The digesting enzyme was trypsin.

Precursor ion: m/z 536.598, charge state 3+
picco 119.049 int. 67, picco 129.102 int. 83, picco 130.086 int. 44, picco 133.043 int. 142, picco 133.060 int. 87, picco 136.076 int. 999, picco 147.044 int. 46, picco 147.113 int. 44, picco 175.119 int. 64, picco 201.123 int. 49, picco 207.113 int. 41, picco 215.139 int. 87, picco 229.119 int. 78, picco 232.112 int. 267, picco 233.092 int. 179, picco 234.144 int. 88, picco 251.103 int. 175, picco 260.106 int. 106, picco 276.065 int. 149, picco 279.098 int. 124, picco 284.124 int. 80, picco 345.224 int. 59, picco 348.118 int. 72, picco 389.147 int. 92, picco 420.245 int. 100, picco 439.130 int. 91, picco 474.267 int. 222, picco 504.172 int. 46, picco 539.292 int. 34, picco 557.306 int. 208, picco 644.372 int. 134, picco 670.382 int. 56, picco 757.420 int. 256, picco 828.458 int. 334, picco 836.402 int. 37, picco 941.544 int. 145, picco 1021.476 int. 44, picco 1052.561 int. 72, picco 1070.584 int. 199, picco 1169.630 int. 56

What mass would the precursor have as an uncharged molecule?
It comes to 1606.772 Da, via (m/z − 1.00728) × 3.

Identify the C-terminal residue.
Lysine, K.

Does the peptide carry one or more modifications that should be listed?
Yes. To report: carbamidomethylation on C3.

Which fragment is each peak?
147.11 is y1, 234.14 is y2, 420.25 is y4, 557.31 is y5, 670.38 is y6, 757.42 is y7, 828.46 is y8, 941.54 is y9, 1070.58 is y10, 279.10 is b2, 439.13 is b3, 129.10 is y1-H2O, 130.09 is y1-NH3, 539.29 is y5-H2O, 251.10 is a2, 201.12 is SL internal, 229.12 is VE internal, 232.11 is C(+57.02)V-CO internal, 260.11 is C(+57.02)V internal, 276.07 is DC(+57.02) internal, 389.15 is C(+57.02)VE internal, 133.04 is imm(C(cam)), 136.08 is imm(Y)

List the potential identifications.
YDC(+57.02)VELASLHSVSK (prob. 99%)

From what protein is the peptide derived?
Glutamate pyruvate transaminase (SMACR_06144, A0A8S8ZJI5), residues 294 to 307.

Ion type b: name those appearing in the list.
b2 and b3.